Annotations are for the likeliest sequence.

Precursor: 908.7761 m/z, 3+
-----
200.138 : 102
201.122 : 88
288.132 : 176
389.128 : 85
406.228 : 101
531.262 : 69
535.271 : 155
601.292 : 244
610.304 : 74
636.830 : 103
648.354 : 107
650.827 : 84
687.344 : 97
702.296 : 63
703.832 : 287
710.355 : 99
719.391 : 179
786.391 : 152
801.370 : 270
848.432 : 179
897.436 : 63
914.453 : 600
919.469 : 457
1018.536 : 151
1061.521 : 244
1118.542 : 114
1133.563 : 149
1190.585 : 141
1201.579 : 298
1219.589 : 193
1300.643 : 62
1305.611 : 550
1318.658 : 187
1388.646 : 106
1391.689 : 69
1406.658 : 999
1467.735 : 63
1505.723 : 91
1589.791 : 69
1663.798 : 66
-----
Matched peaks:
| m/z | ion |
|---|---|
| 406.228 | y4 |
| 535.271 | y5 +E |
| 648.354 | y6 +I |
| 719.391 | y7 +A |
| 848.432 | y8 +E |
| 919.469 | y9 +A |
| 1018.536 | y10 +V |
| 1133.563 | y11 +D |
| 1190.585 | y12 +G |
| 1305.611 | y13 +N[Deamidated] |
| 1406.658 | y14 +T |
| 703.832 | y14^2 |
| 1505.723 | y15 +V |
| 1663.798 | y17 +GT |
| 702.296 | b7 |
| 801.370 | b8 +V |
| 914.453 | b9 +L |
| 1061.521 | b10 +F |
| 531.262 | b10^2 |
| 1118.542 | b11 +G |
| 1219.589 | b12 +T |
| 610.304 | b12^2 |
| 1318.658 | b13 +V |
| 710.355 | b14^2 +T |
| 1388.646 | y14-H2O |
| 1201.579 | b12-H2O |
| 601.292 | b12-H2O^2 |
| 1300.643 | b13-H2O |
| 650.827 | b13-H2O^2 |
| 201.122 | int TV |
| 389.128 | int TN[Deamidated]GD |
Candidate peptides:
* KQTGGDDVLFGTVTN[Deamidated]GDVAEAIESATK, probability 99%
Theoretical neutral mass: 2723.3137 Da
Mass error: -2.7 ppm
Share of listed intensity explained: 88%
Stretches of unproven order: K1-D7, S24-K27

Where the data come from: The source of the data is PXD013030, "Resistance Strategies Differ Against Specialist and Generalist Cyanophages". Sample details: organism: Synechococcus; treatment: cyanophage infection. Digestion protease: trypsin. Setup: Q Exactive, HCD.